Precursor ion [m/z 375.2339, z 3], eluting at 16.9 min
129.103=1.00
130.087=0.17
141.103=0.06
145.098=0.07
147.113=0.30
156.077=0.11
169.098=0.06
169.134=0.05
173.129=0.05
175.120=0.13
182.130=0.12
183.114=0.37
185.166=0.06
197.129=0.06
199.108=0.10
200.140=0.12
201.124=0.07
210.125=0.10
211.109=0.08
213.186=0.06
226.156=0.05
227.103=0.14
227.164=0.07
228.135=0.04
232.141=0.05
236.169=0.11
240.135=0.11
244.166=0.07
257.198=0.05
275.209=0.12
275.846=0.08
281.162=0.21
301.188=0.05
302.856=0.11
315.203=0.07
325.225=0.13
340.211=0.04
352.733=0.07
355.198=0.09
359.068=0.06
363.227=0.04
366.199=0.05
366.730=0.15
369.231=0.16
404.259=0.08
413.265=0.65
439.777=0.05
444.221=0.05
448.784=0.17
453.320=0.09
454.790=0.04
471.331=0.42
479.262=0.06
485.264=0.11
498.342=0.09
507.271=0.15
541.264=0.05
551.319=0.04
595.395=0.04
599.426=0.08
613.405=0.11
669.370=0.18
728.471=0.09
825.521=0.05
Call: QVAPEKPVKK
Reliability: very strong
Molecular formula: C51H90N14O14 | Monoisotopic mass: 1122.6761 Da | Error: +3.4 ppm | Bond coverage: 7 of 9 | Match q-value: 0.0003 | Protein: Activated RNA polymerase II transcriptional coactivator p15 (SUB1, P53999) | Taxon: Homo sapiens | Neutral mass: 1122.680 Da
Matched peaks:
129.103=1.00 <y1-H2O>
130.087=0.17 <y1-NH3>
141.103=0.06 <?>
145.098=0.07 <?>
147.113=0.30 <y1>
156.077=0.11 <?>
169.098=0.06 <?>
169.134=0.05 <?>
173.129=0.05 <?>
175.120=0.13 <?>
182.130=0.12 <?>
183.114=0.37 <?>
185.166=0.06 <?>
197.129=0.06 <?>
199.108=0.10 <?>
200.140=0.12 <a2>
201.124=0.07 <?>
210.125=0.10 <b2-H2O>
211.109=0.08 <b2-NH3>
213.186=0.06 <?>
226.156=0.05 <?>
227.103=0.14 <?>
227.164=0.07 <?>
228.135=0.04 <b2>
232.141=0.05 <?>
236.169=0.11 <y4²⁺>
240.135=0.11 <?>
244.166=0.07 <?>
257.198=0.05 <y2-H2O>
275.209=0.12 <y2>
275.846=0.08 <y7³⁺>
281.162=0.21 <b3-H2O>
301.188=0.05 <?>
302.856=0.11 <?>
315.203=0.07 <?>
325.225=0.13 <int. KPV>
340.211=0.04 <?>
352.733=0.07 <?>
355.198=0.09 <int. PEK>
359.068=0.06 <?>
363.227=0.04 <?>
366.199=0.05 <?>
366.730=0.15 <?>
369.231=0.16 <p-H2O³⁺>
404.259=0.08 <y7-H2O²⁺>
413.265=0.65 <y7²⁺>
439.777=0.05 <y8-H2O²⁺>
444.221=0.05 <?>
448.784=0.17 <y8²⁺>
453.320=0.09 <y4-H2O>
454.790=0.04 <?>
471.331=0.42 <y4>
479.262=0.06 <?>
485.264=0.11 <?>
498.342=0.09 <?>
507.271=0.15 <?>
541.264=0.05 <?>
551.319=0.04 <int. PEKPV>
595.395=0.04 <?>
599.426=0.08 <y5>
613.405=0.11 <?>
669.370=0.18 <?>
728.471=0.09 <y6>
825.521=0.05 <y7>

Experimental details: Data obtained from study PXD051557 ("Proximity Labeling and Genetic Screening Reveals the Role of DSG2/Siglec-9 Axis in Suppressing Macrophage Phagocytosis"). The sample is from Homo sapiens. Sample conditions: strain: A375 melanoma cell line; material: cells; extract: streptavidin enrichment of biotinylated proteins. Enzyme used for proteolysis: trypsin. Mass spectrometer: Q Exactive. Fragmentation method: HCD.